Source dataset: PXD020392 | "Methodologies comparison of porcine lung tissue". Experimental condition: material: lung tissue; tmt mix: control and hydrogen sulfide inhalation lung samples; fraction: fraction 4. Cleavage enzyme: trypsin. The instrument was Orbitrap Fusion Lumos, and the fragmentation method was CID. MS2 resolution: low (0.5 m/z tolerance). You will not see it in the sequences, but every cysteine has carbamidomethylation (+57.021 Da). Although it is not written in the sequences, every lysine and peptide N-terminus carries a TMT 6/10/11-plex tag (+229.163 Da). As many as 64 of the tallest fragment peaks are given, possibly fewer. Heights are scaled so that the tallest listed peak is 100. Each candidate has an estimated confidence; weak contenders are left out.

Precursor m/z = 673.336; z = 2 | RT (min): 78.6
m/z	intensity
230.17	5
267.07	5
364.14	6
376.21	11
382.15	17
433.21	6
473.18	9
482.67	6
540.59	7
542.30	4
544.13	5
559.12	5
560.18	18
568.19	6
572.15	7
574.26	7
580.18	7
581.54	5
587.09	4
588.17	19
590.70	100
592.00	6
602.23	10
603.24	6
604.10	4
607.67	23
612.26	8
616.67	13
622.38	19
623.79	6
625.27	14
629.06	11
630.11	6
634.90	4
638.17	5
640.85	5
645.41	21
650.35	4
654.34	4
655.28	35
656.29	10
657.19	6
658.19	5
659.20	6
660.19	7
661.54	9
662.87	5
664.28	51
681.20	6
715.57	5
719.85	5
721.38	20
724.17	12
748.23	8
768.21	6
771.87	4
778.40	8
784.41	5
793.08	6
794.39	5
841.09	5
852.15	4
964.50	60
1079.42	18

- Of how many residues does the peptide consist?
  A total of 9 residues.

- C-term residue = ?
  That is phenylalanine (F).

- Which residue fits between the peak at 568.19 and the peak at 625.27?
  The residue matching the gap of 57.08 is glycine (G), residue mass 57.02.

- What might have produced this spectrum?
  * TYQVGWDTF: confident, 99%

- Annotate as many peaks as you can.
  y2 at 267.07; y3-18 at 364.14; y3 at 382.15; y4 at 568.19; b3 at 622.38; y5 at 625.27; prec-18^2 at 664.28; b4 at 721.38; y6 at 724.17; b5 at 778.40; b6 at 964.50; b7 at 1079.42

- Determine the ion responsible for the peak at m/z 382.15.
  For m/z 382.15, the assignment is y3: the last 3 residues (DTF), charge 1+.

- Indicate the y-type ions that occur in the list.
  y2, y3, y4, y5 and y6.

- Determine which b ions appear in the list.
  b3, b4, b5, b6 and b7.

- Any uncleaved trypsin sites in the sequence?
  No, none.